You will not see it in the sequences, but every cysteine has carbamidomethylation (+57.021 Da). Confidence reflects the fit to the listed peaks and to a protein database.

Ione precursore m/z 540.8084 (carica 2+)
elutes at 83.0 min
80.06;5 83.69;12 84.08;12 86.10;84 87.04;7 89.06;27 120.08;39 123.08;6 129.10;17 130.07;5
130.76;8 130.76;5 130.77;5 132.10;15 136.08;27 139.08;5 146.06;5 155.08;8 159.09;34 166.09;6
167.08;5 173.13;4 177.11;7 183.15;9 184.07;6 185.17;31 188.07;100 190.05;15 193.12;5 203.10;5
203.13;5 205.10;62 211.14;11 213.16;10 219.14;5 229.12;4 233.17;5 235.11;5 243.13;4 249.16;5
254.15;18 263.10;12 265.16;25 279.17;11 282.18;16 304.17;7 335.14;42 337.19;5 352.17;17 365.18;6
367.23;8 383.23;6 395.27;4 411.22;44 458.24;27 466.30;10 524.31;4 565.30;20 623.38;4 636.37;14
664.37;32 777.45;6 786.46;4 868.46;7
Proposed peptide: LVPLAEPGVW (prob. 0.90)
Mods: none
Mass error: +0.7 ppm
From protein: Low-density lipoprotein receptor-related protein 10 (LRP10, Q7Z4F1)
Precursor neutral mass: 1079.602 Da
Residues whose order the peaks leave open: L1-V2, P3-E6, P7-G8
Peak annotations: 86.10 [Imm-L/I], 159.09 [Imm-W], 185.17 [a2+], 205.10 [y1+], 213.16 [b2+], 254.15 [internal PGV], 282.18 [internal PLA], 304.17 [y2+], 411.22 [internal PLAE], 458.24 [y4+], 565.30 [internal PLAEPG], 623.38 [b6+], 777.45 [b8+], 868.46 [y8+]

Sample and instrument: The sample comes from Homo sapiens. The study profiles MHC class I-presented peptides of human induced pluripotent stem cells to find pluripotency-associated peptides that could serve as shared tumor-specific antigens. Three iPSC lines were analysed either untreated or after interferon gamma treatment to raise MHC-I levels, each in two technical injections. Sample conditions: strain: Fibro-iPSC; material: cells; treatment: untreated; extract: MHC class I immunoprecipitation (W6/32). Protease digestion: not performed. The instrument was Q Exactive HF.